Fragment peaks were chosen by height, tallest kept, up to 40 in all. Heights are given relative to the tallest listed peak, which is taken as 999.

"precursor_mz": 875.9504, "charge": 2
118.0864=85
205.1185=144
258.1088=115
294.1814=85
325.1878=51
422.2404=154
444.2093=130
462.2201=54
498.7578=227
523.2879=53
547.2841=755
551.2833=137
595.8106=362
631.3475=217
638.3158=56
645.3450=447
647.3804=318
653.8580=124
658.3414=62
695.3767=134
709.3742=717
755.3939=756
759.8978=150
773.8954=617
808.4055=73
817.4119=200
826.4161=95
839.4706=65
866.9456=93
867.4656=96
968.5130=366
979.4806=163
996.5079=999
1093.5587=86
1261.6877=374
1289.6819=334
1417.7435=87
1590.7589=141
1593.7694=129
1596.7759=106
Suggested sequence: [+304.2071]-RADGYEPPVQESV
Confidence: very strong
Monoisotopic mass: 1749.8858 Da
Precursor error: +0.2 ppm
Backbone bonds with an ion: 9 of 12
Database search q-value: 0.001
Species: Homo sapiens
Stretches of unproven order: R1-D3, G4-Y5
Ions assigned: b6+ (996.5079), y7+ (755.3939), b7++ (547.2841), b10++ (709.3742), b11++ (773.8954), b9++ (645.3450), a9+ (1261.6877), a6+ (968.5130), b8++ (595.8106), b9+ (1289.6819), b3+ (647.3804), b6++ (498.7578), b12++ (817.4119), b6-NH3+ (979.4806), int PPVQ (422.2404), y2+ (205.1185), int PPVQE (551.2833), y4-H2O+ (444.2093), int QE (258.1088), b5+ (867.4656), parent-H2O++ (866.9456), b10+ (1417.7435), b7+ (1093.5587), int PPV (294.1814), y1+ (118.0864), b12-H2O++ (808.4055), a5+ (839.4706), y6+ (658.3414), int PPVQES (638.3158), y4+ (462.2201), int PVQ (325.1878)

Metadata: The sample under study is from Homo sapiens. Recorded for this sample: strain: SK-MEL-5; material: melanoma cells. Proteolytic enzyme: trypsin. Instrument used: Orbitrap Exploris 480. Fragmentation used: HCD.